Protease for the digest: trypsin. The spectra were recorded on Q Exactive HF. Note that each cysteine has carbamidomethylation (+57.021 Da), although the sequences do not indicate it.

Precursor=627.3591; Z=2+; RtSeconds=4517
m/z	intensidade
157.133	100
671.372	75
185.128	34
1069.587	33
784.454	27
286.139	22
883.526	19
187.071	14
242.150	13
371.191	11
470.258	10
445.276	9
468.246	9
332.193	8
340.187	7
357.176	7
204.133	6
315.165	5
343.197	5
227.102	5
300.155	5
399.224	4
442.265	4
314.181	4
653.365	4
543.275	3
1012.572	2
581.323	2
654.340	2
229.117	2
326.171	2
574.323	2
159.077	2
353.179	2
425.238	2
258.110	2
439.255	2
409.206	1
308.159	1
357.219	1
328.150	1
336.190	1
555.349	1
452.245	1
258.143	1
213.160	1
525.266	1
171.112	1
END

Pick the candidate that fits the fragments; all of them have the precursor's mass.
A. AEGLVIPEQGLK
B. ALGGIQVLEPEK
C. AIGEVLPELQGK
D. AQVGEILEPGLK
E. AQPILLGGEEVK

C.

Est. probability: 0.99
Explained peaks: 157.13 (a2+); 159.08 (internal-GE-CO); 171.11 (internal-IG); 185.13 (b2+); 187.07 (internal-GE); 204.13 (y2+); 213.16 (internal-VL); 227.10 (internal-PE); 229.12 (internal-EV); 242.15 (b3+); 286.14 (internal-GEV); 300.16 (internal-IGE); 314.18 (y3-H2O+); 315.17 (y3-NH3+); 332.19 (y3+); 336.19 (y6++); 340.19 (internal-LPE); 343.20 (a4+); 353.18 (b4-H2O+); 371.19 (b4+); 399.22 (internal-IGEV); 439.26 (internal-EVLP); 442.27 (y8++); 445.28 (y4+); 452.25 (b5-H2O+); 468.25 (internal-PELQ); 470.26 (b5+); 525.27 (internal-PELQG); 574.32 (y5+); 653.37 (y6-H2O+); 654.34 (y6-NH3+); 671.37 (y6+); 784.45 (y7+); 883.53 (y8+); 1012.57 (y9+); 1069.59 (y10+)